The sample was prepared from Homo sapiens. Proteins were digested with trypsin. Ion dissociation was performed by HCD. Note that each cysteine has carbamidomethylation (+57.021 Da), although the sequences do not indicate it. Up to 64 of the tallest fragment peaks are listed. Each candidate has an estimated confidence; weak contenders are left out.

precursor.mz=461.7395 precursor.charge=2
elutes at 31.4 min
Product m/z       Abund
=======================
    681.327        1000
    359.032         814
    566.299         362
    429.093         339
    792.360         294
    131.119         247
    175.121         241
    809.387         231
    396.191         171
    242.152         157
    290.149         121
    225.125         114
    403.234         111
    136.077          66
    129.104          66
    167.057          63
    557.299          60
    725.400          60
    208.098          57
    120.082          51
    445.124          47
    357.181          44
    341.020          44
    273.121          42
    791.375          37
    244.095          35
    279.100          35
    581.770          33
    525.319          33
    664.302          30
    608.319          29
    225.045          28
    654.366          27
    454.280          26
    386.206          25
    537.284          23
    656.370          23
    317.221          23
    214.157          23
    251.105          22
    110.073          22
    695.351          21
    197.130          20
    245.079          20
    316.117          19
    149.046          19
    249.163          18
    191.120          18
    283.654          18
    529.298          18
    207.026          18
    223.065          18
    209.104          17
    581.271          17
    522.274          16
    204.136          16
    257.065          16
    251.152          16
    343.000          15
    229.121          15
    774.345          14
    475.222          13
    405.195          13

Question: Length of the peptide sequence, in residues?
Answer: It contains 7 residues.

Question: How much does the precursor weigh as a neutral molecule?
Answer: In daltons, 921.464, from (m/z − 1.00728) × 2.

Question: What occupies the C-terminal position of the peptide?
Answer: Arginine, i.e. R.

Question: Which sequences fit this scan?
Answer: {"LQDYIDR": "99%"}

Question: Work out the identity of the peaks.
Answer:
136.08 imm Y
175.12 y1
214.16 a2
225.13 b2-NH3
229.12 int. ID
242.15 b2
244.10 int. QD
251.11 int. DY-CO
273.12 y2-NH3
279.10 int. DY
283.65 y4 2+
290.15 y2
357.18 b3
386.21 y3-NH3
396.19 y6-H2O 2+
403.23 y3
405.20 y6 2+
566.30 y4
664.30 y5-NH3
681.33 y5
791.38 y6-H2O
792.36 y6-NH3
809.39 y6

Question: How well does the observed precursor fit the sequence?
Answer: The calculated m/z is 461.7351, so the error is +9.6 ppm.

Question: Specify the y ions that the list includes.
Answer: y1, y2, y3, y4, y5 and y6.

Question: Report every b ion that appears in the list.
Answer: b2 and b3.